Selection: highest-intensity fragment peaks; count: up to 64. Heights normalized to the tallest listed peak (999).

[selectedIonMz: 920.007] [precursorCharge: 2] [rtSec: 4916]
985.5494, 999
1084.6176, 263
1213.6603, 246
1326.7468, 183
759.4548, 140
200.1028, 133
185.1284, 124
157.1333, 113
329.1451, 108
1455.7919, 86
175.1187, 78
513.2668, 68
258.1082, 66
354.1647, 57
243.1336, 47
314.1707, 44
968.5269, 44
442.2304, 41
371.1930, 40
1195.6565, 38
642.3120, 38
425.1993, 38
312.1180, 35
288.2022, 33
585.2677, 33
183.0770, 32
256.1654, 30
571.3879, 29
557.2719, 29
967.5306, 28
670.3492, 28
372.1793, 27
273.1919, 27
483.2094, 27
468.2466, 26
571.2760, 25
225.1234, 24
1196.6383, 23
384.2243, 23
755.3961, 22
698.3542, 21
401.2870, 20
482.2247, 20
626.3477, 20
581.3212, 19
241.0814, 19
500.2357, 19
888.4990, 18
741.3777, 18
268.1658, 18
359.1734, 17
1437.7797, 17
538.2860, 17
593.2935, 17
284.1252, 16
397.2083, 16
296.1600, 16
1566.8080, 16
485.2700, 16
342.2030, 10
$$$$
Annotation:
y(1) 175.1187
y(2) 288.2022
y(3) 401.2870
y(5) 571.3879
y(7) 759.4548
y(8) 888.4990
y(9) 985.5494
y(10) 1084.6176
y(11) 1213.6603
y(12) 1326.7468
y(13) 1455.7919
b(2) 185.1284
b(3) 256.1654
b(4) 384.2243
b(5) 513.2668
b(6) 626.3477
b(7) 755.3961
y(9)-H2O 967.5306
y(9)-NH3 968.5269
y(11)-H2O 1195.6565
y(11)-NH3 1196.6383
y(13)-H2O 1437.7797
y(14)-NH3 1566.8080
a(2) 157.1333
a(5) 485.2700
int. AQ 200.1028
int. EL-H2O 225.1234
int. EL 243.1336
int. QE 258.1082
int. PEG 284.1252
int. AQE 329.1451
int. LEV 342.2030
int. ELE-H2O 354.1647
int. GMGL 359.1734
int. QEL 371.1930
int. ELE 372.1793
int. IAQE 442.2304
int. QELE 500.2357
int. PEGMGL 585.2677
Call: AIAQELEVPEGMGLIIR - almost certain
Elemental formula: C81H139N21O25S
Backbone bonds with an ion: 13 of 16
Residues the ladder does not order: A1-I2, G11-M12, G13-L14

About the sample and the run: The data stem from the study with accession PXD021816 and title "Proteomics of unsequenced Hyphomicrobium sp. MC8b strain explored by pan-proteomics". Sampled organism(s): Hyphomicrobium sp. MC8b. Sample details: strain: MC8b; material: cells; medium: mineral minimal medium; time: exponential phase; genome: PRJEB40967. enzyme=trypsin. Data acquired on Q Exactive HF.